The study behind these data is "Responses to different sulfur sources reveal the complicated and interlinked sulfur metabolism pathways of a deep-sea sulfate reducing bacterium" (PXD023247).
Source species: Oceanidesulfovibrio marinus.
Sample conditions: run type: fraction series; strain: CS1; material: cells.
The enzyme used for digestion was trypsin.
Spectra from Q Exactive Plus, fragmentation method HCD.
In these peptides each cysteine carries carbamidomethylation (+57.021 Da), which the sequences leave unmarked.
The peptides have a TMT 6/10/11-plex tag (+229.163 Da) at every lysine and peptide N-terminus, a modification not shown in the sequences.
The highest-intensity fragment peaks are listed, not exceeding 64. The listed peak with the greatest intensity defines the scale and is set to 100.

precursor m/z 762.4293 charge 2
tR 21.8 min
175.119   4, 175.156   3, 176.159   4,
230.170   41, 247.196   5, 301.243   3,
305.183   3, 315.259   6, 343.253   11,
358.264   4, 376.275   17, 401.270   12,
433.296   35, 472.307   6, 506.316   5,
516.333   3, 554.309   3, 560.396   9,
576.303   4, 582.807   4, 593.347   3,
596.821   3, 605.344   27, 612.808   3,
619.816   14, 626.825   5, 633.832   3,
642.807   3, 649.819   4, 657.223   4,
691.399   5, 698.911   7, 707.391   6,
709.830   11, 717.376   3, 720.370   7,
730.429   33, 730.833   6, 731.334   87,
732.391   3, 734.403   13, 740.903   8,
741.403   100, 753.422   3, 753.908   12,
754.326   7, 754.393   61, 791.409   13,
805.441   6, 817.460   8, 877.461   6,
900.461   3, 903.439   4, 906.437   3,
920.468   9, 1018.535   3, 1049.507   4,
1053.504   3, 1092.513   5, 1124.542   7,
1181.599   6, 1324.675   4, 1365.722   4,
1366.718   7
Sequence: IYSNPNTEK
Match probability: 65%
Measured neutral mass: 1522.844 Da
What each peak is: 230.170 [intact tag], 315.259 [a1], 343.253 [b1], 358.264 [y1-18], 376.275 [y1], 506.316 [b2], 593.347 [b3], 707.391 [b4], 753.422 [p-18^2+], 753.908 [p-17^2+], 817.460 [y5], 1018.535 [y7], 1181.599 [y8]